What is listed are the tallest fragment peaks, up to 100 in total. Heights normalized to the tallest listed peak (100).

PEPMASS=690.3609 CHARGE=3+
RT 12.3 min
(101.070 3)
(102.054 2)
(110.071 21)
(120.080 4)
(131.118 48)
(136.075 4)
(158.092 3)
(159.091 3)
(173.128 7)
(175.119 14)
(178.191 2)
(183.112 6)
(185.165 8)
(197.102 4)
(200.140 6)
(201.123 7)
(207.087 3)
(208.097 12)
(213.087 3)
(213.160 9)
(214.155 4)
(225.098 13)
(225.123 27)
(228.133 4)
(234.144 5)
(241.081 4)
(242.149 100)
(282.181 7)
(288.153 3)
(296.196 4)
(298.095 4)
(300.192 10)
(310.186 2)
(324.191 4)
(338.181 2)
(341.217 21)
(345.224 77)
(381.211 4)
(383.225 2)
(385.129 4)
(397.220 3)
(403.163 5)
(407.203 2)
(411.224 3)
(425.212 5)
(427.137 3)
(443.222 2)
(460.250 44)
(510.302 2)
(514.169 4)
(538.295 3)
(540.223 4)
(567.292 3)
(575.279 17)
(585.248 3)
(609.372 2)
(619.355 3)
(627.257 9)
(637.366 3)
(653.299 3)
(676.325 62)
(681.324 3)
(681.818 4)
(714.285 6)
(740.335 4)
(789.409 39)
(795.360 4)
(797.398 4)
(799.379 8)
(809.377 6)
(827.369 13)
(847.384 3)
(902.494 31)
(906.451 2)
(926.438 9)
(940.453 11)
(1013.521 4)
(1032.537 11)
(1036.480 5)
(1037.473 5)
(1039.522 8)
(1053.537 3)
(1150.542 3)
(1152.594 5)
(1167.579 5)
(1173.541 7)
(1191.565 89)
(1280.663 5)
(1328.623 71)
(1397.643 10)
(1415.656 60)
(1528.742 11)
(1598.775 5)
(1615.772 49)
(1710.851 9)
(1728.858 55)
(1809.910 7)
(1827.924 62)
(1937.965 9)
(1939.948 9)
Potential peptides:
#1 LQVLSLSHC[+57.0215]ELITDDGIR (99%)
PTMs: carbamidomethylation on C9
Formula: C88H149N25O30S
Intensity explained: 79%
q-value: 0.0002
Measured neutral mass: 2068.061 Da
Explained peaks:
242.149  b2
1191.565  y10
345.224  y3
1328.623  y11
676.325  y6
1827.924  y16
1415.656  y12
1728.858  y15
1615.772  y14
460.250  y4
789.409  y7
902.494  y8
225.123  b2-NH3
341.217  b3
110.071  imm. H
575.279  y5
175.119  y1
225.098  internal SH
1528.742  y13
1397.643  y12-H2O
300.192  internal VLS
1937.965  y17-H2O
1710.851  y15-H2O
213.160  internal VL
799.379  y14-H2O(2+)
185.165  internal VL-CO
1809.910  y16-H2O
201.123  internal LS
173.128  internal LS-CO
282.181  internal VLS-H2O
200.140  internal QV-CO
183.112  internal LS-H2O
425.212  internal SLSH
1167.579  b10
403.163  internal C[+57.0215]EL
1280.663  b11
298.095  internal HC[+57.0215]
214.155  a2
514.169  internal SHC[+57.0215]E
228.133  internal QV
1013.521  y9-H2O
540.223  internal HC[+57.0215]EL
197.102  internal SH-CO
324.191  b3-NH3
385.129  internal SHC[+57.0215]
158.092  y1-NH3
427.137  internal HC[+57.0215]E
101.070  imm. Q
207.087  internal SH-H2O
288.153  internal SLS
102.054  imm. E
443.222  y4-NH3
338.181  internal LSH

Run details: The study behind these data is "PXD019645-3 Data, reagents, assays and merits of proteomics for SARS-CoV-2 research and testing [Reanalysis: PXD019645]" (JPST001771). Cell lysates digested, peptides fractionated into many fractions (possibly stable isotope labelled), analysed by LC-MS/MS on an Orbitrap Fusion Lumos; reanalysed with MaxQuant. Sample details: material: cells. Protease: trypsin. Source instrument: Orbitrap Fusion Lumos.